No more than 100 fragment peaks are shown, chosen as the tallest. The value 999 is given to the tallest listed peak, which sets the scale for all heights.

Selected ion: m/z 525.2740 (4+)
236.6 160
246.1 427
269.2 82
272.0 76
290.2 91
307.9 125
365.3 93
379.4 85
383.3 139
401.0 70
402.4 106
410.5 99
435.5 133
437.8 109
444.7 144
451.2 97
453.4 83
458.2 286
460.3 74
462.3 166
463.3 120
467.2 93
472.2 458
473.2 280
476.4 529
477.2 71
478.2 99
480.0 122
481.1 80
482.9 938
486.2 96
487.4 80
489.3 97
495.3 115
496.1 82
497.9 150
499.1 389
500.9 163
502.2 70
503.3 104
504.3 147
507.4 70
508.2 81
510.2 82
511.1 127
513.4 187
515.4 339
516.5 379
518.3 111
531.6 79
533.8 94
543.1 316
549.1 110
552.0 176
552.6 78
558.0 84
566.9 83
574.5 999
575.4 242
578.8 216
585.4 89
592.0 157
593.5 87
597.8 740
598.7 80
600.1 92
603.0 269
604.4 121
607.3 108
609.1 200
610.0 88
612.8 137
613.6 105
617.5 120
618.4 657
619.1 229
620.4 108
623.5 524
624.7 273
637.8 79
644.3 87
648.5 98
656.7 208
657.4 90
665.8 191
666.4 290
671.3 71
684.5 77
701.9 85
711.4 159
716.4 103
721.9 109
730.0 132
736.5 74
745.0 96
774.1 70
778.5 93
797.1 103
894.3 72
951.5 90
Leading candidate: GLHHSAGPH(cam)PPGKGPAAPEAR (low, 45%) / (cam)-GLHHSAGPHPPGKGPAAPEAR (very low, 20%) / GLHH(cam)SAGPHPPGKGPAAPEAR (very low, 10%) / GLH(cam)HSAGPHPPGKGPAAPEAR (very low, 10%)
The peaks do not settle the modification site.
Identified fragments (best match):
246.1 → y2
272.0 → y5^2
472.2 → y4
476.4 → b9^2
499.1 → y15^3
543.1 → y5
574.5 → y12^2
597.8 → y18^3
618.4 → b19^3
665.8 → b13^2
671.3 → y13^2
711.4 → y7
778.5 → b16^2
951.5 → b9

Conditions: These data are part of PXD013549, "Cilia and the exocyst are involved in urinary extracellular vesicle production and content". Organism: Canis lupus familiaris. The digesting enzyme was trypsin. MS instrument: LTQ Orbitrap Elite. Expect fragment mass errors of up to 0.5 m/z.